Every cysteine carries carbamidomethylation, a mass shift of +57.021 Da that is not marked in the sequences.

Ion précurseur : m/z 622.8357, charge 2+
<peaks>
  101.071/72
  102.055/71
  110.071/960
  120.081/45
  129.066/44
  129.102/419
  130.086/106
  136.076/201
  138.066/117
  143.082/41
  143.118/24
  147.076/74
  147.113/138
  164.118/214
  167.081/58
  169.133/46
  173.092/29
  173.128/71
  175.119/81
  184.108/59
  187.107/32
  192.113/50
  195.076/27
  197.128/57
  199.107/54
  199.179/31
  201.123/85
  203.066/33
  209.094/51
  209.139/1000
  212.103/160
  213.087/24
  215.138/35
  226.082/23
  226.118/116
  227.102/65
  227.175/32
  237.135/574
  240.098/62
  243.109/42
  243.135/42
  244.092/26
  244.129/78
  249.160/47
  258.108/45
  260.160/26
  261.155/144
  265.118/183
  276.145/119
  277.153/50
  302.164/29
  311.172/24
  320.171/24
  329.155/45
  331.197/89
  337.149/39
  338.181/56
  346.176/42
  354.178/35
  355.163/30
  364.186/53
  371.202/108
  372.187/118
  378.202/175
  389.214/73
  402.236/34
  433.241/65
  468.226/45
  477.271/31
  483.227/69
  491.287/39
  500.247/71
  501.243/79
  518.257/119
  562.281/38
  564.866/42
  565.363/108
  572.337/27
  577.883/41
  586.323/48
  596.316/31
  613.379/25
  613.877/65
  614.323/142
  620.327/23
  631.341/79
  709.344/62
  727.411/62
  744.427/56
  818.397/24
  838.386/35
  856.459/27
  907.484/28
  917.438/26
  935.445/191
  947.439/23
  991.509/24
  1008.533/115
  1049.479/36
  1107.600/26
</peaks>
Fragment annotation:
immonium Q	101.071
immonium E	102.055
immonium H	110.071
y1-H2O+	129.102
y1-NH3+	130.086
immonium Y	136.076
y1+	147.113
internal-VT-CO	173.128
internal-LI-CO	199.179
internal-VT	201.123
a2+	209.139
internal-IE-CO	215.138
internal-LI	227.175
b2+	237.135
internal-EQ-H2O	240.098
internal-QN	243.109
internal-IE	243.135
y2-NH3+	244.129
internal-YL-CO	249.160
internal-EQ	258.108
y2+	261.155
internal-TY	265.118
internal-YL	277.153
b3-H2O+	320.171
b3+	338.181
internal-VTY-H2O	346.176
internal-VTY	364.186
y3-H2O+	371.202
y3-NH3+	372.187
internal-TYL	378.202
y3+	389.214
internal-VTYL	477.271
internal-TYLI	491.287
y4-H2O+	500.247
b4+	501.243
y4+	518.257
b5-H2O+	596.316
b5+	614.323
y5+	631.341
b6+	727.411
y6+	744.427
b7+	856.459
y7+	907.484
y8-NH3+	991.509
y8+	1008.533
y9+	1107.600
Leading candidate: HVTYLIEQNK
Estimated confidence: secure, 99%
Alternatives: none in contention
Chemical formula: C56H89N15O17
Precursor error: +0.6 ppm
Cleavages seen: 9 of 9
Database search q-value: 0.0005
Neutral mass: 1243.657 Da
Order not fixed by the main ion series: none

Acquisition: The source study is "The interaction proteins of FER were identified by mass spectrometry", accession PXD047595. Species: Arabidopsis thaliana. The peptides result from digestion with trypsin. The instrument in this experiment was Q Exactive Plus; ions were fragmented by HCD.